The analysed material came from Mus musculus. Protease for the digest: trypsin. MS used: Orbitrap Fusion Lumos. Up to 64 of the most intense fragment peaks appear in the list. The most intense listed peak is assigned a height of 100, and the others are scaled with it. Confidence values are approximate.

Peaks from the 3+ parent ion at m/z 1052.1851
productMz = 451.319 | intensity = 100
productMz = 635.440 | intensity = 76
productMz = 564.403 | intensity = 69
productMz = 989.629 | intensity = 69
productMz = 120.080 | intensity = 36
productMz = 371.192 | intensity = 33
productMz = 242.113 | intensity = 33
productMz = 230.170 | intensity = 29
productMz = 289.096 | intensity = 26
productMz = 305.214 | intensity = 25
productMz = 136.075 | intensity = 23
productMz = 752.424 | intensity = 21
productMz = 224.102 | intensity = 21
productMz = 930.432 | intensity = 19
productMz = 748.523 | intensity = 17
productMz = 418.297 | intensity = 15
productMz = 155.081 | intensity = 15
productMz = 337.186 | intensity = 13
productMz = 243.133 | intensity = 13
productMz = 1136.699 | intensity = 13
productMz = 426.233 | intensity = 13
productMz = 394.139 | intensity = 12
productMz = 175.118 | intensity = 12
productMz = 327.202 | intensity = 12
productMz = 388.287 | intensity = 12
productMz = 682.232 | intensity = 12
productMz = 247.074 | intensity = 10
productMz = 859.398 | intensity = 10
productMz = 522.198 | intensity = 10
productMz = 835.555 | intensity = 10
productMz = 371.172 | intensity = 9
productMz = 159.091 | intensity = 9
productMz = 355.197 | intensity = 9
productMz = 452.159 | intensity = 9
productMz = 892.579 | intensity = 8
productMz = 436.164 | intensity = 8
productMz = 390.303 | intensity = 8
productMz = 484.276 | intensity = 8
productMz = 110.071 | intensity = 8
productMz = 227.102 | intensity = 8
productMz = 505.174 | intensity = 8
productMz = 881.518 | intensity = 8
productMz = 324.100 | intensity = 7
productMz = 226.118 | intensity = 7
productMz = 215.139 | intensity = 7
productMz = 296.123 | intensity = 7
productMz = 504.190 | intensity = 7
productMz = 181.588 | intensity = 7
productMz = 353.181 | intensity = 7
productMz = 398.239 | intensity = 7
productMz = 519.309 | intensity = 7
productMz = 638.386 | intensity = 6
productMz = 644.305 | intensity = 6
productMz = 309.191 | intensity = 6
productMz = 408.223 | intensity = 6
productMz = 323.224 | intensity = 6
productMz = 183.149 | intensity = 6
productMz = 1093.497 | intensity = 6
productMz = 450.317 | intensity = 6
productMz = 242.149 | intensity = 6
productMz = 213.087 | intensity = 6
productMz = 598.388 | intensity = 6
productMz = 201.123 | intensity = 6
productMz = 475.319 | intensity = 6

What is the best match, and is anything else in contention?
* IEQLC(+57.02)SGAAYC(+57.02)QFMDMLFPGSIALK(+304.21) - confident, 99%

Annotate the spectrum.
451.319 y(1), 635.440 y(3), 564.403 y(2), 989.629 y(7), 120.080 Imm-F, 371.192 b(3), 242.113 internal PGS, 289.096 internal C(+57.02)Q, 305.214 tag ion, 136.075 Imm-Y, 224.102 internal PGS-H2O, 930.432 b(9), 748.523 y(4), 155.081 internal PG, 243.133 b(2), 1136.699 y(8), 426.233 internal PGSIA, 394.139 internal FMD, 247.074 internal MD, 859.398 b(8), 522.198 internal QFMD, 835.555 y(5), 355.197 internal PGSI, 452.159 internal YC(+57.02)Q, 892.579 y(6), 436.164 internal C(+57.02)QF, 484.276 b(4), 324.100 internal YC(+57.02), 215.139 a(2), 353.181 b(3)-H2O, 644.305 b(5), 1093.497 b(10), 242.149 internal QL, 201.123 internal SI

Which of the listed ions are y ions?
y1, y2, y3, y4, y5, y6, y7 and y8.